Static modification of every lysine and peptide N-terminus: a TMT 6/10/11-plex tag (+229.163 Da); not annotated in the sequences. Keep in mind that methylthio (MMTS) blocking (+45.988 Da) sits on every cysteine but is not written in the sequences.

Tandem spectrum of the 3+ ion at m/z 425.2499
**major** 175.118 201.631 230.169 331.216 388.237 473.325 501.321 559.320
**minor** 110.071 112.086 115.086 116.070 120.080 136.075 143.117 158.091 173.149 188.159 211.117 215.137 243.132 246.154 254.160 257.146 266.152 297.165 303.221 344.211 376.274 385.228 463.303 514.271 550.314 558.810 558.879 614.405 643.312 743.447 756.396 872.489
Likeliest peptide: TGILQ(+0.98)EARR
How sure: very high
PTMs: deamidation on Q5 | Chemical formula: C51[13C]4H97N16[15N]O17 | Theoretical neutral mass: 1272.7353 Da | Precursor mass error: -5.8 ppm | Intensity explained: 71%
Ion assignments: y1 (175.12) | y3^2+ (201.63) | y4^2+ (266.15) | b1 (331.22) | b2 (388.24) | b3 (501.32) | b4 (614.41) | b5 (743.45) | b6 (872.49) | b8^2+ (550.31) | y1-NH3 (158.09) | y3-NH3 (385.23) | y4-NH3 (514.27) | y4-H2O^2+ (257.15) | y5-NH3 (643.31) | y6-NH3 (756.40) | a1 (303.22) | a3 (473.33) | internal LQ(+0.98)-CO (215.14) | internal LQ(+0.98) (243.13) | immonium R-NH3 (112.09) | cleaved tag (230.17)

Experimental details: Species in the dataset: Mus musculus and Rattus norvegicus. Enzymatic digestion was performed using trypsin. Data acquired on Q Exactive HF.